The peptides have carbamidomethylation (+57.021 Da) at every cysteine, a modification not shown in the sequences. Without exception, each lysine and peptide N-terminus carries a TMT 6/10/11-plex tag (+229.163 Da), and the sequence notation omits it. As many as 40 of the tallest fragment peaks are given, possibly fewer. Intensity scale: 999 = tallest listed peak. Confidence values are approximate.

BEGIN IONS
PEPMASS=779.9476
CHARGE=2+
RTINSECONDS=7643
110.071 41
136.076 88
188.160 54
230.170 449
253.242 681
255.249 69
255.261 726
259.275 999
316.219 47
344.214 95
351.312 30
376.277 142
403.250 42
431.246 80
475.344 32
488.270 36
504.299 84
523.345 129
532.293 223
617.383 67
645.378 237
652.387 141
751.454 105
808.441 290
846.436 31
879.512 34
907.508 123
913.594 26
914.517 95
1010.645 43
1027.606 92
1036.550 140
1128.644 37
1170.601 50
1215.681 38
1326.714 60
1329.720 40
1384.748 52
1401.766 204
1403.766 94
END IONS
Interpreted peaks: {"376.277": "y1", "523.345": "y2", "652.387": "y3", "751.454": "y4", "914.517": "y5", "1027.606": "y6", "1128.644": "y7", "1215.681": "y8", "344.214": "b1", "431.246": "b2", "532.293": "b3", "645.378": "b4", "808.441": "b5", "907.508": "b6", "1036.550": "b7", "316.219": "a1", "403.250": "a2", "504.299": "a3", "617.383": "a4", "879.512": "a6", "136.076": "Y immonium", "230.170": "whole tag"}
First choice: NSTIYVEFK 99%
PTMs: only the fixed ones | Formula: C67[13C]8H117N13[15N]2O20 | Monoisotopic mass: 1557.8808 Da | Error: -0.1 ppm | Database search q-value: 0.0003 | Taxon: Mytilus galloprovincialis | Precursor neutral mass: 1557.881 Da | Order taken from the database: none

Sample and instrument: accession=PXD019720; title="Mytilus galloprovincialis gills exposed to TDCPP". The material is from Mytilus galloprovincialis. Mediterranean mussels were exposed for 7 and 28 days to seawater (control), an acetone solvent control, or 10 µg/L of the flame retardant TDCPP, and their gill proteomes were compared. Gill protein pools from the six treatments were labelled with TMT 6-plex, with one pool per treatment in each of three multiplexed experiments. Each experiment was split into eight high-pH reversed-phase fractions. Conditions of this sample: run type: fraction series; material: gills; mixed conditions: control, solvent control (acetone) and TDCPP 10 µg/L at 7 and 28 days; extract: high pH reversed-phase peptide fraction; fraction: fraction 5. The protease used was trypsin. The measurements were made on LTQ Orbitrap Elite.